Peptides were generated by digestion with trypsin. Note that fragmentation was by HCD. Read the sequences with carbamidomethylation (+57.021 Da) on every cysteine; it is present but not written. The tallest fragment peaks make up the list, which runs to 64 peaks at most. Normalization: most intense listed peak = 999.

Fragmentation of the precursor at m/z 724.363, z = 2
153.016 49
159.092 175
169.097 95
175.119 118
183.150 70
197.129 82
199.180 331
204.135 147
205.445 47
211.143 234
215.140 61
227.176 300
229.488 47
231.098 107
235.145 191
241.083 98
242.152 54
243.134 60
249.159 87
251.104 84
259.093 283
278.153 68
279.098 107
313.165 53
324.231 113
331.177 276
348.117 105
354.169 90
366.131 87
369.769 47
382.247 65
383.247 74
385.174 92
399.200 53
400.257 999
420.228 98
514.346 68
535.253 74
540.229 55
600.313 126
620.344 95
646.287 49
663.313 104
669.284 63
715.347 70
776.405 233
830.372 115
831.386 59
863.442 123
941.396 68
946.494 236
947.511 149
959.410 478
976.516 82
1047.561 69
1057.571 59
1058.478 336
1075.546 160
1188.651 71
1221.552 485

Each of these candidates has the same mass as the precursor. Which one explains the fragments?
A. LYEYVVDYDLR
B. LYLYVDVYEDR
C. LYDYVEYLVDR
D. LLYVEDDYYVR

Answer: D, LLYVEDDYYVR.

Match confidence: very strong, 99%
Assigned peaks: 175.119 = y1; 600.313 = y4; 715.347 = y5; 830.372 = y6; 959.410 = y7; 1058.478 = y8; 1221.552 = y9; 227.176 = b2; 420.228 = y3-NH3; 941.396 = y7-H2O; 199.180 = a2